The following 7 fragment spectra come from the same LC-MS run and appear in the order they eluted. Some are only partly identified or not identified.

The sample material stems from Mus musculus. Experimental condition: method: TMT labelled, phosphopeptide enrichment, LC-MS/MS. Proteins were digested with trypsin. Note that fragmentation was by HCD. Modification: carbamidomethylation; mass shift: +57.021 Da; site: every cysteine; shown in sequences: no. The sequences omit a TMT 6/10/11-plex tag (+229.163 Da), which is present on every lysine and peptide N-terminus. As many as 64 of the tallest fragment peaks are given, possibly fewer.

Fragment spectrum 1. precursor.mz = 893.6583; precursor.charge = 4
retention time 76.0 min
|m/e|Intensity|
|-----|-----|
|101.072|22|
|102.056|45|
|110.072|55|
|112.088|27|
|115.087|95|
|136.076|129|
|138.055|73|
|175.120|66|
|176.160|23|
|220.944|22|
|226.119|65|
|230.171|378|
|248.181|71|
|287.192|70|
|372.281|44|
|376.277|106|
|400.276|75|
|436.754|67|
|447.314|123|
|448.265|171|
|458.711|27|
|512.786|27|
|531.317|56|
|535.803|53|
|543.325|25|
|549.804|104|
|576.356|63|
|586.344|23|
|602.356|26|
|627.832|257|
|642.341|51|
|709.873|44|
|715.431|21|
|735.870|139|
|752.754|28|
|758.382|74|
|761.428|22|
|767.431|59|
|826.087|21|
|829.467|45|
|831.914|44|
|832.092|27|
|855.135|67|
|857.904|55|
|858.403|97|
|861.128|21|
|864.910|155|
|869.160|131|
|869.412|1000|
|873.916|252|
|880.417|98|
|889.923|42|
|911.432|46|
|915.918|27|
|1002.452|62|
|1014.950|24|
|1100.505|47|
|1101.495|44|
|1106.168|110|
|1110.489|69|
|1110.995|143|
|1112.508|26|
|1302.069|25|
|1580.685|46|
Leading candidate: GLMAGGRPEGQYS[Phospho]EDEDTDTEEYREAK 99%
Calculated mass: 3570.5863 Da
Explained intensity: 49%
Observed mass: 3570.604 Da
Identified fragments:
- 376.277: y1
- 447.314: y2
- 576.356: y3
- 448.265: y5(2+)
- 512.786: y6(2+)
- 627.832: y8(2+)
- 735.870: y10(2+)
- 857.904: y12(2+)
- 287.192: b1
- 400.276: b2
- 531.317: b3
- 602.356: b4
- 436.754: b7(2+)
- 549.804: b9(2+)
- 642.341: b11(2+)
- 715.431: y4-NH3
- 758.382: b13-H3PO4(2+)
- 880.417: b15-H3PO4(2+)
- 1002.452: b17-H3PO4(2+)
- 1110.489: b19-H3PO4(2+)
- 372.281: a2
- 869.160: precursor-H3PO4(4+)
- 101.072: imm. Q
- 102.056: imm. E
- 112.088: imm. R-NH3
- 136.076: imm. Y
- 230.171: whole tag
- 858.403: y12(2+) 13C
- 1110.995: b19-H3PO4(2+) 13C

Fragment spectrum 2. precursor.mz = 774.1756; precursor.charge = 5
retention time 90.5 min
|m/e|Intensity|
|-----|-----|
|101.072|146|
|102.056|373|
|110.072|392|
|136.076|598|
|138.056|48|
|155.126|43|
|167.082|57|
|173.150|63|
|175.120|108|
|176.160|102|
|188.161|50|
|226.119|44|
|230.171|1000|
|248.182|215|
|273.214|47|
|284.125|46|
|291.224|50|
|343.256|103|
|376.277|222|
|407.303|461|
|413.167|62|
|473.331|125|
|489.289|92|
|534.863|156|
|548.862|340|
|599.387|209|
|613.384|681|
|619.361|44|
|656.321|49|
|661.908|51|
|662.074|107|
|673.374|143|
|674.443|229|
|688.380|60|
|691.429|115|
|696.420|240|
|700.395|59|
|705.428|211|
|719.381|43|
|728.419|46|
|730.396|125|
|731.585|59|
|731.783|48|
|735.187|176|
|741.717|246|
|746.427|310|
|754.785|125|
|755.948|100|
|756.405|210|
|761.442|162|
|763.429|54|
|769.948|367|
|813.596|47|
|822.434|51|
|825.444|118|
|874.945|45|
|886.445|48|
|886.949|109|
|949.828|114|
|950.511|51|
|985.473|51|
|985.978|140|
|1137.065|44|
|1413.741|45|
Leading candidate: LLKPGEEPSEYT[Phospho]DEEDTKDHS[Phospho]KQD 70% / LLKPGEEPS[Phospho]EYTDEEDTKDHS[Phospho]KQD 15% / LLKPGEEPSEY[Phospho]TDEEDTKDHS[Phospho]KQD 10%
Observed mass: 3865.842 Da
Identified fragments for the first candidate:
- 619.361: y3
- 343.256: b1
- 813.596: b3
- 407.303: b3(2+)
- 548.862: b6(2+)
- 613.384: b7(2+)
- 661.908: b8(2+)
- 705.428: b9(2+)
- 769.948: b10(2+)
- 688.380: y4-H3PO4
- 825.444: y5-H3PO4
- 886.445: y11-H3PO4(2+)
- 696.420: b9-H2O(2+)
- 950.511: b13-H3PO4(2+)
- 1137.065: b16-H3PO4(2+)
- 284.125: PGE internal
- 413.167: PGEE internal
- 101.072: imm. Q
- 102.056: imm. E
- 110.072: imm. H
- 136.076: imm. Y
- 230.171: whole tag

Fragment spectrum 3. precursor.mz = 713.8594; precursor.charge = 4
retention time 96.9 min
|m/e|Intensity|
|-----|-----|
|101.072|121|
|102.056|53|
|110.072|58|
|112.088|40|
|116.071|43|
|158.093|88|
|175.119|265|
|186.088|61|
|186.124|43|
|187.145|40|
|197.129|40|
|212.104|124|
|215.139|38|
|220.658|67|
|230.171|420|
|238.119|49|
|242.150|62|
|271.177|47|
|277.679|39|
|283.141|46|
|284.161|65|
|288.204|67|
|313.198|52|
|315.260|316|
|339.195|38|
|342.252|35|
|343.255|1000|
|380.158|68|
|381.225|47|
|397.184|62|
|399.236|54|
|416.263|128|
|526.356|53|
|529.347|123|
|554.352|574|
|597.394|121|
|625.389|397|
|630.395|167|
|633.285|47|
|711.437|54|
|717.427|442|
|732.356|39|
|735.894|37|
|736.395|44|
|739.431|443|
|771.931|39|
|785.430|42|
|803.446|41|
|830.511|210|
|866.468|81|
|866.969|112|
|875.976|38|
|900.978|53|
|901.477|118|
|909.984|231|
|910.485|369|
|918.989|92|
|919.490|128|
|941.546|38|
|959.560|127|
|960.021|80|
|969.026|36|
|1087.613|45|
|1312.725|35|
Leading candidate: IPNANVS[Phospho]GSHRGS[Phospho]VQELSTIQIR 50% / IPNANVSGS[Phospho]HRGS[Phospho]VQELSTIQIR 40% / IPNANVS[Phospho]GS[Phospho]HRGSVQELSTIQIR 5%
Observed mass: 2851.408 Da
Identified fragments for the first candidate:
- 175.119: y1
- 288.204: y2
- 416.263: y3
- 529.347: y4
- 630.395: y5
- 717.427: y6
- 830.511: y7
- 959.560: y8
- 1087.613: y9
- 343.255: b1
- 554.352: b3
- 625.389: b4
- 739.431: b5
- 158.093: y1-NH3
- 271.177: y2-NH3
- 399.236: y3-NH3
- 941.546: y8-H2O
- 1312.725: y12-H3PO4
- 803.446: y14-H3PO4(2+)
- 315.260: a1
- 526.356: a3
- 597.394: a4
- 711.437: a5
- 186.088: NA internal
- 187.145: TI-CO internal
- 197.129: TI-H2O internal
- 212.104: PN internal
- 215.139: TI internal
- 242.150: IQ internal
- 283.141: PNA internal
- 397.184: PNAN internal
- 101.072: imm. Q
- 102.056: imm. E
- 110.072: imm. H
- 112.088: imm. R-NH3
- 230.171: whole tag

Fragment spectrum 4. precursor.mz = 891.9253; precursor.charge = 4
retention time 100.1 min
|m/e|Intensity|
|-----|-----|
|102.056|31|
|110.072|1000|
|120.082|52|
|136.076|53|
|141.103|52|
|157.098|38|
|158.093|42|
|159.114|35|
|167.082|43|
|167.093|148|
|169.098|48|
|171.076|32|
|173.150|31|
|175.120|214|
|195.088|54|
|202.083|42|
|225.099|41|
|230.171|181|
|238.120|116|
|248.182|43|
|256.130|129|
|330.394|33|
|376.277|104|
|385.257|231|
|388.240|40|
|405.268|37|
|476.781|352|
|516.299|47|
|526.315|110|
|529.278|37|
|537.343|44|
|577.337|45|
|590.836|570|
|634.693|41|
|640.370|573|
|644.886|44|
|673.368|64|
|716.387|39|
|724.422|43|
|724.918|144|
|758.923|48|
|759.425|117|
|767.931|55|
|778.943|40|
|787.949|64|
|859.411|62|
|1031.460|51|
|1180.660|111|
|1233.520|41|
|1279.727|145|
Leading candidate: KYSDVEVPASVTGHSFASDGDSGTCS[Phospho]PLR 65% / KYSDVEVPASVTGHSFASDGDS[Phospho]GTCSPLR 15% / KYSDVEVPASVTGHSFASDGDSGT[Phospho]CSPLR 5%
Observed mass: 3563.672 Da
Identified fragments for the first candidate:
- 175.120: y1
- 385.257: y3
- 476.781: b4(2+)
- 526.315: b5(2+)
- 1180.660: b6
- 590.836: b6(2+)
- 1279.727: b7
- 640.370: b7(2+)
- 724.422: b9(2+)
- 767.931: b10(2+)
- 158.093: y1-NH3
- 859.411: y8-H3PO4
- 1031.460: y10-H3PO4
- 1233.520: y12-H3PO4
- 758.923: b10-H2O(2+)
- 759.425: b10-NH3(2+)
- 141.103: PA-CO internal
- 167.093: GH-CO internal
- 169.098: PA internal
- 195.088: GH internal
- 225.099: HS internal
- 238.120: PAS-H2O internal
- 256.130: PAS internal
- 102.056: imm. E
- 110.072: imm. H
- 120.082: imm. F
- 136.076: imm. Y
- 230.171: whole tag

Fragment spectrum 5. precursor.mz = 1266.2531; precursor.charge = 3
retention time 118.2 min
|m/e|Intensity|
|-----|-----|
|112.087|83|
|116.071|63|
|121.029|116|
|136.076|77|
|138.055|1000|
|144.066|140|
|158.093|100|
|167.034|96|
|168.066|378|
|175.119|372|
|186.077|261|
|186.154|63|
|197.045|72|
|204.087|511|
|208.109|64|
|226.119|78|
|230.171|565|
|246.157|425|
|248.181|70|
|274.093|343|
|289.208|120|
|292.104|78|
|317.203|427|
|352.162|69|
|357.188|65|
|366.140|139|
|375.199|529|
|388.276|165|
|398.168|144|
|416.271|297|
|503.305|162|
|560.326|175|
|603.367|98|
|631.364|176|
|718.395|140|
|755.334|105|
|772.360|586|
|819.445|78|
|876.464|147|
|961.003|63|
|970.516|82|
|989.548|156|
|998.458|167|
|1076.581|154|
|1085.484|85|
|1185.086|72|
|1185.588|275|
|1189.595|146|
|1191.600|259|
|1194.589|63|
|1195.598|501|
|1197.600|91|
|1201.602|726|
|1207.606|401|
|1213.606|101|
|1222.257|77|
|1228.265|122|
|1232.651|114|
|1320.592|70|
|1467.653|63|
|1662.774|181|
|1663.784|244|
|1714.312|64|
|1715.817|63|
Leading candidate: SVSGASTGLSSS[Phospho]PLSSPRS[Phospho]PVFSFSPEPGAGDEAR 40% / SVSGASTGLSSS[Phospho]PLSS[Phospho]PRSPVFSFSPEPGAGDEAR 20% / SVSGASTGLSSS[Phospho]PLS[Phospho]SPRSPVFSFSPEPGAGDEAR 5% / SVSGASTGLSS[Phospho]SPLSSPRS[Phospho]PVFSFSPEPGAGDEAR 5%
Observed mass: 3795.737 Da
Identified fragments for the first candidate:
- 175.119: y1
- 246.157: y2
- 375.199: y3
- 772.360: y8
- 998.458: y10
- 1085.484: y11
- 1662.774: y16
- 317.203: b1
- 416.271: b2
- 503.305: b3
- 560.326: b4
- 631.364: b5
- 718.395: b6
- 819.445: b7
- 876.464: b8
- 989.548: b9
- 1076.581: b10
- 158.093: y1-NH3
- 357.188: y3-H2O
- 755.334: y8-NH3
- 1185.086: y23-H3PO4(2+)
- 289.208: a1
- 388.276: a2
- 603.367: a5
- 226.119: PGA internal
- 398.168: PGAGD internal
- 112.087: imm. R-NH3
- 230.171: whole tag
- 1663.784: y16 13C

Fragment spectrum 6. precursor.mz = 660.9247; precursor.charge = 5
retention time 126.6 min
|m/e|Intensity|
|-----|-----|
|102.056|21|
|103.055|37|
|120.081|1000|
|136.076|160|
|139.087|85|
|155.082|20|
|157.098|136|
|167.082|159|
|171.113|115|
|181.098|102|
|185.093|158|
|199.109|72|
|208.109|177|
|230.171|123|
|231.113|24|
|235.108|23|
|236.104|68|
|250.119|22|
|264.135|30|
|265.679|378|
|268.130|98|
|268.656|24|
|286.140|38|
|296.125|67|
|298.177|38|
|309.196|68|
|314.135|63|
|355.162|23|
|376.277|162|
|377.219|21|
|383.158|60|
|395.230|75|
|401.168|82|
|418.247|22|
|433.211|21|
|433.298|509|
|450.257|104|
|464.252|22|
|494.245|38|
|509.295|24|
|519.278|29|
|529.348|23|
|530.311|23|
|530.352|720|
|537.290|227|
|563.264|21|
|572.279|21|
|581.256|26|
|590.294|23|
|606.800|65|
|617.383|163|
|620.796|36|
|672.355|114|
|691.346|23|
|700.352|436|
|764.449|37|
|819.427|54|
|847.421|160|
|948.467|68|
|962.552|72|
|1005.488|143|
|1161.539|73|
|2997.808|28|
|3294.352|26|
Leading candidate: GYSYFTGSS[Phospho]PPLSPSTPSESPTFSPGK 50% / GYSYFTGSSPPLSPSTPSES[Phospho]PTFSPGK 15% / GYSYFTGS[Phospho]SPPLSPSTPSESPTFSPGK 10% / GYSYFTGSSPPLS[Phospho]PSTPSESPTFSPGK 10%
Observed mass: 3299.587 Da
Identified fragments for the first candidate:
- 376.277: y1
- 433.298: y2
- 530.352: y3
- 265.679: y3(2+)
- 617.383: y4
- 309.196: y4(2+)
- 764.449: y5
- 962.552: y7
- 450.257: b2
- 537.290: b3
- 700.352: b4
- 847.421: b5
- 948.467: b6
- 1005.488: b7
- 519.278: b3-H2O
- 1161.539: b9-H3PO4
- 509.295: a3
- 672.355: a4
- 819.427: a5
- 155.082: PG internal
- 157.098: SP-CO internal
- 167.082: SP-H2O internal
- 171.113: TP-CO internal
- 181.098: TP-H2O internal
- 185.093: SP internal
- 199.109: TP internal
- 235.108: FS internal
- 268.130: PST-H2O internal
- 286.140: PST internal
- 296.125: PSE-H2O internal
- 298.177: PLS internal
- 314.135: PSE internal
- 395.230: PPLS internal
- 401.168: PSES internal
- 433.211: SPTF internal
- 102.056: imm. E
- 120.081: imm. F
- 136.076: imm. Y
- 230.171: whole tag

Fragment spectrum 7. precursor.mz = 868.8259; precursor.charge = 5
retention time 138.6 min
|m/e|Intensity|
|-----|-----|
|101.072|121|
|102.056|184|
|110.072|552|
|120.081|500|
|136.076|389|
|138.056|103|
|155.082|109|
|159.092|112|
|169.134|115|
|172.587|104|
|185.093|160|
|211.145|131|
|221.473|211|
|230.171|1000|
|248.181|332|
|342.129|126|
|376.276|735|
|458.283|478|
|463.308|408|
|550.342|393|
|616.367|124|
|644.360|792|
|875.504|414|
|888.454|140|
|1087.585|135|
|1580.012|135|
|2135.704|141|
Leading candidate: DLWPM[Oxidation]VS[Phospho]PEDTQSLSFSEESPSKETSLDISSK 35% / DLWPM[Oxidation]VSPEDTQSLSFSEES[Phospho]PSKETSLDISSK 15%
Observed mass: 4339.093 Da
Identified fragments for the first candidate:
- 376.276: y1
- 463.308: y2
- 550.342: y3
- 875.504: y12(2+)
- 458.283: b2
- 644.360: b3
- 888.454: b5
- 616.367: a3
- 185.093: SP internal
- 342.129: PED internal
- 101.072: imm. Q
- 102.056: imm. E
- 120.081: imm. F
- 159.092: imm. W
- 230.171: whole tag